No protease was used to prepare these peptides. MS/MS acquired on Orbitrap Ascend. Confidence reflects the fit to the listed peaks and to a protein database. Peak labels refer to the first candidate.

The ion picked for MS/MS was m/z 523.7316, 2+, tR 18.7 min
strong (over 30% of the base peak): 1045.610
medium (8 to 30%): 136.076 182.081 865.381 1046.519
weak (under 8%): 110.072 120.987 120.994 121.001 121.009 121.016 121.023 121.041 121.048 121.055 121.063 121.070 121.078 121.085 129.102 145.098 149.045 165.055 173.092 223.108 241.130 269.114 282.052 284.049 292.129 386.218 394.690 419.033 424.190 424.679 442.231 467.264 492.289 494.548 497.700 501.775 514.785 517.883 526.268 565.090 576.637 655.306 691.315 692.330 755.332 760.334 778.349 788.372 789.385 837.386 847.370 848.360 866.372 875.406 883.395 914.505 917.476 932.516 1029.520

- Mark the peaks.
  136.076 Imm-Y; 182.081 y(1); 269.114 y(2); 292.129 b(2); 424.190 b(7)-H2O^2; 424.679 b(7)-NH3^2; 691.315 b(5); 755.332 y(6); 760.334 b(6)-H2O; 778.349 b(6); 837.386 a(7); 847.370 b(7)-H2O; 848.360 b(7)-NH3; 865.381 b(7); 866.372 y(7)-NH3; 883.395 y(7)

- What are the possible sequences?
  YQRENSSY
Chance of being right: 0.99

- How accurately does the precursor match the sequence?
  The error is +2.1 ppm relative to the theoretical m/z of 523.7305.

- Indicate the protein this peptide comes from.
  Dual specificity protein kinase CLK2 (CLK2, P49760), residues 101 to 108.

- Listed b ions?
  b2, b5, b6 and b7.

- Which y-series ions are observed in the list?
  y1, y2, y6 and y7.